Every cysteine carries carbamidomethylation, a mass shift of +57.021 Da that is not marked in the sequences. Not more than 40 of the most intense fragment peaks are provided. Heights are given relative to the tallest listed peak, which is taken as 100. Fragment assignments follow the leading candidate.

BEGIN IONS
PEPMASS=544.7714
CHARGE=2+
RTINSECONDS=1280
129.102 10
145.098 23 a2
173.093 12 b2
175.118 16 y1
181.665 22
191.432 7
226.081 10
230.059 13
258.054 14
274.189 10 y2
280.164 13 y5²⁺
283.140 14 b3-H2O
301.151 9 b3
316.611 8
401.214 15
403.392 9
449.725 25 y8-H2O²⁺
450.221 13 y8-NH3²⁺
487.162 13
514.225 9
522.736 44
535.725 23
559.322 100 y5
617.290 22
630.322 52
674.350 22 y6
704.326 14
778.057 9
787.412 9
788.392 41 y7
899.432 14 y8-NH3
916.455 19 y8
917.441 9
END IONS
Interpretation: TAQNDPSTVR
Assignment confidence: very high
Calculated mass: 1087.5258 Da
Error: +2.2 ppm
Source protein: Mce-family protein Mce4F (mce4F, I6YC95)
Protein positions: 355-364
Order taken from the database: T1-A2, P6-T8

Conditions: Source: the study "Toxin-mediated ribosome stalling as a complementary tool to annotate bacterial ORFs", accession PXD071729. Origin (species): Mycobacterium tuberculosis H37Rv. Protease for the digest: trypsin. Tandem mass spectra were obtained on Orbitrap Eclipse.